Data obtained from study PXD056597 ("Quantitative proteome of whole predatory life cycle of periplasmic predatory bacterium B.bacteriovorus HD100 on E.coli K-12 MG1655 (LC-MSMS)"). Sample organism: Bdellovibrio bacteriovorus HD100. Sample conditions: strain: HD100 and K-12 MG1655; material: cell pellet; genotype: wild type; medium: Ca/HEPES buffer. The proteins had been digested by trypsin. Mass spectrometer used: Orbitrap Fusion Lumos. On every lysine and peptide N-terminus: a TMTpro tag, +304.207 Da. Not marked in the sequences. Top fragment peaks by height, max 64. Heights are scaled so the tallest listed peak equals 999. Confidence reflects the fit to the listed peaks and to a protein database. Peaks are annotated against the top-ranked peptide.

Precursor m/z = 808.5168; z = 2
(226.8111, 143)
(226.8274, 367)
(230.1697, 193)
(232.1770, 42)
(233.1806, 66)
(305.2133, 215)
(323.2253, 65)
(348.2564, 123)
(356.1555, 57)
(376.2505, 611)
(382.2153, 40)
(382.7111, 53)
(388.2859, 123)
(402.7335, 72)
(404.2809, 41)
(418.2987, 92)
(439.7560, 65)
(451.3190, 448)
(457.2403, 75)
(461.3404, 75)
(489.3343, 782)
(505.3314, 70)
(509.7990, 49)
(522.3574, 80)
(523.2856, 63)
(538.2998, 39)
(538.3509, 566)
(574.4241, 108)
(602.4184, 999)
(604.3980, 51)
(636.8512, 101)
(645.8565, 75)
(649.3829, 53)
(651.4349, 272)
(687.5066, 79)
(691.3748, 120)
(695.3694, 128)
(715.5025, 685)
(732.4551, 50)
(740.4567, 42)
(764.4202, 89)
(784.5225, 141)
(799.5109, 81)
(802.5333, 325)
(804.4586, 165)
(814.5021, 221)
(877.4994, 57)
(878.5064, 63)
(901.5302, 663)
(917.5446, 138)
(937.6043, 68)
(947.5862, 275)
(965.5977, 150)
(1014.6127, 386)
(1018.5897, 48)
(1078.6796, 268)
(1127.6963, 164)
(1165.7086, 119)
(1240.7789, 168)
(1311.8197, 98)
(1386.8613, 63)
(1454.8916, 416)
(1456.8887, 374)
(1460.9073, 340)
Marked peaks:
y1 +K	451.32
y2 +S	538.35
y3 +L	651.43
y4 +Y	814.50
y5 +S	901.53
y6 +I	1014.61
y7 +L	1127.70
y8 +L	1240.78
b1 +A	376.25
b2 +L	489.33
b3 +L	602.42
b4 +I	715.50
b5 +S	802.53
b6 +Y	965.60
b7 +L	1078.68
b8 +S	1165.71
b5-H2O	784.52
b6-H2O	947.59
a1	348.26
a2	461.34
a3	574.42
a4	687.51
a6	937.60
p-H2O²⁺	799.51
whole tag	305.21
Possible identities: {"ALLISYLSK": 0.99}
Mods: only the fixed ones; Monoisotopic mass: 1615.0206 Da; Matched intensity: 65%; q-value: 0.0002; Neutral mass: 1615.019 Da